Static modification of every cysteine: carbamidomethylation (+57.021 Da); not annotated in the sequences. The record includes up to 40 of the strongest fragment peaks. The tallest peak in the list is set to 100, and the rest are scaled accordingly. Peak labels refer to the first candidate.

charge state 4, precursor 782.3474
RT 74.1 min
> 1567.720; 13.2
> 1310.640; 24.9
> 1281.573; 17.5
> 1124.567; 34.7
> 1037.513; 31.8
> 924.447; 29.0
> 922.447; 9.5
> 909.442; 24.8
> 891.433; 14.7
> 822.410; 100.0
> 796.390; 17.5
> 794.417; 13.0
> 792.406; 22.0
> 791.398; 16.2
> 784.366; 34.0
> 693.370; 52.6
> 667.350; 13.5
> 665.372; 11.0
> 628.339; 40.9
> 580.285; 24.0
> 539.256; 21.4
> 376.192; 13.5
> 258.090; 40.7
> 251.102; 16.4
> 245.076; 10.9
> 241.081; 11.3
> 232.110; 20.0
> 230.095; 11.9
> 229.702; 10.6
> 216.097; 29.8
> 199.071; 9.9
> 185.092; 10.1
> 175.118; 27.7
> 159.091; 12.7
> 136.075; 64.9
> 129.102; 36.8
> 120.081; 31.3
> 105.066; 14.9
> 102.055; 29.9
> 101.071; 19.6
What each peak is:
y1 175.118
y3 376.192
y4 539.256
y5 667.350
y6 796.390
y7 924.447
y9 1124.567
y10 1310.640
y12 1567.720
y12++ 784.366
b4 580.285
b5 693.370
b6 822.410
b7 909.442
b8 1037.513
b10 1281.573
b7-H2O 891.433
a5 665.372
a6 794.417
internal-SQ 216.097
internal-PC-CO 230.095
internal-ED 245.076
internal-PC 258.090
immonium Q 101.071
immonium E 102.055
immonium F 120.081
immonium Y 136.075
immonium W 159.091
Sequence: FREFLESQEDYDPCWSLQEKYNSR
Assignment confidence: 0.90
Elemental formula: C138H196N36O46S
Calculated mass: 3125.3825 Da
Cleavages seen: 15 of 23
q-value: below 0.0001
Stretches of unproven order: F1-F4, E9-D10, Y11-D12, P13-C14, S16-L17, N22-S23

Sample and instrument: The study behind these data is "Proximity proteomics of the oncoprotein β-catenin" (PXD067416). organism=Homo sapiens. Sample conditions: strain: HEK293T; material: cells, streptavidin pull-down of biotinylated proteins; treatment: biotin; dose: 500 µM biotin; time: 3 h biotin labelling; medium: DMEM with 10% fetal bovine serum. The digesting enzyme was trypsin. Fragmentation: HCD; instrument: LTQ Orbitrap Velos.